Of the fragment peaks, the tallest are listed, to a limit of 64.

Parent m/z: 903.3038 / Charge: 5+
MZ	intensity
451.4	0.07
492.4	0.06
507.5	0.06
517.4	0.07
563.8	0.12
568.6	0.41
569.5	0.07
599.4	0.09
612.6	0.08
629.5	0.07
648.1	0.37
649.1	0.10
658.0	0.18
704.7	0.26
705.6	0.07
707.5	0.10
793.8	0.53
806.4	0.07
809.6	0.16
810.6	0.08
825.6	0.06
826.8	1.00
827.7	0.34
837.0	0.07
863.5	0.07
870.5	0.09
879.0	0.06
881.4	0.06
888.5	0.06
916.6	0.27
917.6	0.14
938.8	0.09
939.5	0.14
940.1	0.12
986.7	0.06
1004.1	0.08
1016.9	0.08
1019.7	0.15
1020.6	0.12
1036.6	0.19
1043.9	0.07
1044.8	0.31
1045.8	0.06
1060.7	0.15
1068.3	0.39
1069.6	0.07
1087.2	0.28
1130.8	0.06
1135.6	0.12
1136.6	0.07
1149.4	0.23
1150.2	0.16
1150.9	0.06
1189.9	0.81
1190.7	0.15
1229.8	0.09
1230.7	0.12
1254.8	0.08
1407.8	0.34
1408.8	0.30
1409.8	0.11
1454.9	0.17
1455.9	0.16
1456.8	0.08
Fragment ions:
870.5: y7
1135.6: y10 +PPA
568.6: y10^2
826.8: y15^2
1149.4: y21^2
916.6: b6
648.1: b10^2
1407.8: b11 or y26^2
917.6: b6 iso1
1136.6: y10 iso1
Peptide call: (tmtpro)-QLGGQQPPLALPPPPPLPLPLPLPQPPPPQPPADEQPEPR
Confidence: possible
Other contenders: nothing close
Neutral mass: 4511.483 Da

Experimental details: Derived from Homo sapiens. Peptides were produced with trypsin as the protease. MS2 spectra: CID, acquired on Orbitrap Fusion Lumos. MS2 resolution: low (0.5 m/z tolerance).